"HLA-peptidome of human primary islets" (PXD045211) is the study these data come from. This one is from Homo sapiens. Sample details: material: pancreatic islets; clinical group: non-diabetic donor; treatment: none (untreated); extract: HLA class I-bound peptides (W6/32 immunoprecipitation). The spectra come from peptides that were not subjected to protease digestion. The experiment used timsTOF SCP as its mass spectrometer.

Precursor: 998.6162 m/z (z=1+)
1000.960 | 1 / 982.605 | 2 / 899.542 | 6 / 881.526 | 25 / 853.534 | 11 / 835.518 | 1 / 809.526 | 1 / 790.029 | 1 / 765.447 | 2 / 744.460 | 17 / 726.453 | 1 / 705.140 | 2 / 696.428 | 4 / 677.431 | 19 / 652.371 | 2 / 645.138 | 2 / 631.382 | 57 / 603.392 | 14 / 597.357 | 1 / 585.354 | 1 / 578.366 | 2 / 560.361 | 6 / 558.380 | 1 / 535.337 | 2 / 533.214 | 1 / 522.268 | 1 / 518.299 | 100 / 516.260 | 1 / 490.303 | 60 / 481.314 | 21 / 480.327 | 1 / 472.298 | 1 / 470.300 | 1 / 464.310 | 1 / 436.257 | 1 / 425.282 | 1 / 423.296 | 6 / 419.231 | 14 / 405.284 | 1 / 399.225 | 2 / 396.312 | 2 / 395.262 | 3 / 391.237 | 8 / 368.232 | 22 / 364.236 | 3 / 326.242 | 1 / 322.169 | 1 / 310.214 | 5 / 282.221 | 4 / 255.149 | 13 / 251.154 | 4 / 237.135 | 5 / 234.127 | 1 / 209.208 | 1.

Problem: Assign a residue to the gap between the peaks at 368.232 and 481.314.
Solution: The residue matching the gap of 113.082 is leucine or isoleucine (L/I), residue mass 113.084.

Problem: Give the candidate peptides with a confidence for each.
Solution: [Gln->pyro-Glu]-QPLPVILHV (99%)

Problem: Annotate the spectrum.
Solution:
237.14,y2-H2O
251.15,int. LH
255.15,y2
310.21,int. LPV
322.17,b3
326.24,int. VIL
364.24,int. ILH
368.23,y3
391.24,a4
419.23,b4
423.30,int. LPVI
481.31,y4
490.30,a5
518.30,b5
560.36,int. PVILH
603.39,a6
631.38,b6
677.43,y6
726.45,b7-H2O
744.46,b7
853.53,a8
881.53,b8